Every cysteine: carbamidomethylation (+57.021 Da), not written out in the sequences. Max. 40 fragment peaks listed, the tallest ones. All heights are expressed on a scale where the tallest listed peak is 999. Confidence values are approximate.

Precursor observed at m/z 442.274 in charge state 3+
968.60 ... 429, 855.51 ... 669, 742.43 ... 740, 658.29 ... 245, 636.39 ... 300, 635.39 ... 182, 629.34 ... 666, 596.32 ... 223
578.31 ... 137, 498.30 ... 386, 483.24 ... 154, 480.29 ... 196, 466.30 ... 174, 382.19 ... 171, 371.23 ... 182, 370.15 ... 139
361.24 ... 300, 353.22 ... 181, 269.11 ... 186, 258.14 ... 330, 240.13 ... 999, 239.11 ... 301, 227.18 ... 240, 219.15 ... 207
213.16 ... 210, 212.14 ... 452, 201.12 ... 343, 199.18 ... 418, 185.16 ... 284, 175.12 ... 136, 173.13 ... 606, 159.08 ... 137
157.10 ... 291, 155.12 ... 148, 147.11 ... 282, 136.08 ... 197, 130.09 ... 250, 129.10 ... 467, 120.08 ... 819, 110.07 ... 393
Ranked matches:
1) VGTVLLIMHTLK (99%)
Modifications: none
Elemental formula: C61H109N15O15S
Theoretical neutral mass: 1323.7948 Da
Matched intensity: 74%
Backbone bonds with an ion: 9 of 11
Protein's organism: Homo sapiens
Measured neutral mass: 1323.800 Da
Fragment assignments: H immonium at 110.07 | a2 at 129.10 | y1-NH3 at 130.09 | y1 at 147.11 | b2 at 157.10 | internal GT at 159.08 | internal TV-CO at 173.13 | internal VL-CO at 185.16 | internal LL-CO at 199.18 | internal TV at 201.12 | internal VL at 213.16 | internal LL at 227.18 | internal HT at 239.11 | b3-H2O at 240.13 | b3 at 258.14 | internal MH at 269.11 | y3 at 361.24 | internal MHT at 370.15 | internal GTVL at 371.23 | internal IMH at 382.19 | y4-H2O at 480.29 | internal IMHT at 483.24 | y4 at 498.30 | y5 at 629.34 | y6 at 742.43 | y7 at 855.51 | y8 at 968.60

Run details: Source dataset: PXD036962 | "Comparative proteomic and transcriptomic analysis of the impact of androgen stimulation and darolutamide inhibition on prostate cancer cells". The sample originates from Homo sapiens. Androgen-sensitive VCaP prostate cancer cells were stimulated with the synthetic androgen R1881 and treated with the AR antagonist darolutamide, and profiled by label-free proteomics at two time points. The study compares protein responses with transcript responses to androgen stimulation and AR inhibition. Recorded for this sample: strain: VCaP; material: prostate cancer cell line. Digestion protease: trypsin. Instrument used: Q Exactive Plus. Fragmentation used: HCD.